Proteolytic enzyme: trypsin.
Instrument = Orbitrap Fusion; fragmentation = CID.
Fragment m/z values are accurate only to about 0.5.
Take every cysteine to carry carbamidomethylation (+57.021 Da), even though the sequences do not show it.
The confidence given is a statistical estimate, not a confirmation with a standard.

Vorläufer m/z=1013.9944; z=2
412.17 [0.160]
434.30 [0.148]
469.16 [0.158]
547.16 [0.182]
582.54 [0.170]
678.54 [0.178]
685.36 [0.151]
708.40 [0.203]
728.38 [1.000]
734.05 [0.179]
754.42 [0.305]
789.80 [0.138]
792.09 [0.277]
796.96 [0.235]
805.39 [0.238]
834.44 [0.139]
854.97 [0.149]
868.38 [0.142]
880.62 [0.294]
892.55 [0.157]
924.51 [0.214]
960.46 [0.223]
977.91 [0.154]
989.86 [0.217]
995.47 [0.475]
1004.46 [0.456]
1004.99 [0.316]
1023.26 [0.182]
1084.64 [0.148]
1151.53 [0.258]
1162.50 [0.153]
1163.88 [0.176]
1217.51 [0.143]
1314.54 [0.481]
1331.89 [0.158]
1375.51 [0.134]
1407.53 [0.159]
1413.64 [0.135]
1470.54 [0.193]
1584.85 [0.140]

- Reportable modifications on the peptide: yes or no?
  No.

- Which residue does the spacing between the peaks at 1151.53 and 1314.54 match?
  The match is tyrosine (Y): gap 163.01, residue mass 163.06.

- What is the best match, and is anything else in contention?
  1. IESINGVYQMSSGNLWTK, 0.99

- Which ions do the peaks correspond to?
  {"y3 +WTK": 434.30, "y4 +L": 547.16, "y7 +SGN": 805.39, "y8 +S": 892.55, "y9 +M": 1023.26, "y10 +Q": 1151.53, "y11 +Y": 1314.54, "y12 +V": 1413.64, "y13 +G": 1470.54, "y14 +N": 1584.85, "b9": 1004.46, "a7": 685.36, "prec-H2O++": 1004.99}

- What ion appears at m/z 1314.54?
  The m/z 1314.54 peak is y11, meaning the last 11 residues (YQMSSGNLWTK), charge 1+.

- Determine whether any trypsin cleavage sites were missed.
  Zero.

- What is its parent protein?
  Mind bomb SH3 repeat domain-containing protein (AB1Y20_014274, A0AB34IEQ3), residues 93 to 110.

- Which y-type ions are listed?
  y3, y4, y7, y8, y9, y10, y11, y12, y13 and y14.